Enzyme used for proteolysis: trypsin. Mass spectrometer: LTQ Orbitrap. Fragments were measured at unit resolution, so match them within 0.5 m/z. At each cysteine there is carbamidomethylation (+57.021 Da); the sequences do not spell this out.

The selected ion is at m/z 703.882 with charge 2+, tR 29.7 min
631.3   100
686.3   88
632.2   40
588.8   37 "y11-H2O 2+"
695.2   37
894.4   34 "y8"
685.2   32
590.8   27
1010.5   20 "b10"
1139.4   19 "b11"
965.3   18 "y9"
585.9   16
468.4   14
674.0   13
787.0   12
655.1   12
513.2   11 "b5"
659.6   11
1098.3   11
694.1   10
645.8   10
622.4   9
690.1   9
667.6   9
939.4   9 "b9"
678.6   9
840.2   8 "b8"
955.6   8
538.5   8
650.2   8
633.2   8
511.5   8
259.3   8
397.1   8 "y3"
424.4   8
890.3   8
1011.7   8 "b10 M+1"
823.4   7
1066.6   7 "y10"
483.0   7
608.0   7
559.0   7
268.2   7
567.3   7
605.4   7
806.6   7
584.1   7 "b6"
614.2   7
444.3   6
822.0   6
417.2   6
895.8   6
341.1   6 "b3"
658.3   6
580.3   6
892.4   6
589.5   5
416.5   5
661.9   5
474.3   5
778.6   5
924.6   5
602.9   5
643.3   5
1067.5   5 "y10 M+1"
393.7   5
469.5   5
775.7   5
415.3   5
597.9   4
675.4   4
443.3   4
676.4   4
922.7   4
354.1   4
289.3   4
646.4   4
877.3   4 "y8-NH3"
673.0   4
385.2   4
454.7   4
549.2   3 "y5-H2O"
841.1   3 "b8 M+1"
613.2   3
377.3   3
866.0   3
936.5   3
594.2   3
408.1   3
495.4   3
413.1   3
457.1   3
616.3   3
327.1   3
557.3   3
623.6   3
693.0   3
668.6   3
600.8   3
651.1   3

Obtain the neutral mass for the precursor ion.
It is 1405.749 Da, since (m/z − 1.00728) × 2 gives that value.

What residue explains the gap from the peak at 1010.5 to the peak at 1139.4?
The gap equals 128.9 and corresponds to glutamate (E), which has a residue mass of 129.0.

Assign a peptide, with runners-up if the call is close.
LVQTAAQQVAEDK[+6.0201] (confidence 99%)

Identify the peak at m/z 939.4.
The ion at m/z 939.4 is b9, corresponding to the first 9 residues (LVQTAAQQV), charge 1+.

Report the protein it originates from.
Protein Hikeshi (Hikeshi, Q9DD02), residues 10 to 22.

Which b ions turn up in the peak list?
b3, b5, b6, b8, b9, b10 and b11.